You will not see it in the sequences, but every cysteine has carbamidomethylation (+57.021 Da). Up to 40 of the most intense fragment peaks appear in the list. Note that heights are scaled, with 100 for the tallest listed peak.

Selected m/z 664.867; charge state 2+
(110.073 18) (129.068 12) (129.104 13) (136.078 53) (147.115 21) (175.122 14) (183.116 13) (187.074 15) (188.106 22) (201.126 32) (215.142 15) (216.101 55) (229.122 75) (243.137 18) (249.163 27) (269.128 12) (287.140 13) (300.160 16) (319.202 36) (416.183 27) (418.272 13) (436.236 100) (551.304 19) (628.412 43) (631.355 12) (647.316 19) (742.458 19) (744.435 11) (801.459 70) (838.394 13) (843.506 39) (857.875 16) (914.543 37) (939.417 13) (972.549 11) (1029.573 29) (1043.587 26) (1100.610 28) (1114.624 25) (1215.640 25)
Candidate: IDAGETNPLVTAK
Est. probability: 99%
Calculated monoisotopic mass: 1327.6983 Da
Intensity explained: 37%
Cleavages seen: 10 of 12
Source protein: NUDIX hydrolase (CNY62_09705, A0A1D2LV74)
Organism: Brochothrix thermosphacta
Order not fixed by the main ion series: P8-L9, T11-A12
Peak assignments: 129.104 -> y1-H2O; 147.115 -> y1; 201.126 -> a2; 229.122 -> b2; 300.160 -> b3; 319.202 -> y3; 418.272 -> y4; 628.412 -> y6; 742.458 -> y7; 843.506 -> y8; 972.549 -> y9; 1029.573 -> y10; 1100.610 -> y11; 1215.640 -> y12

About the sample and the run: Conditions of this sample: material: bacterial cells; medium: meat simulation medium; time: exponential growth phase. Digestion of the proteins employed trypsin. Note that the data were acquired on Q Exactive HF-X with HCD fragmentation.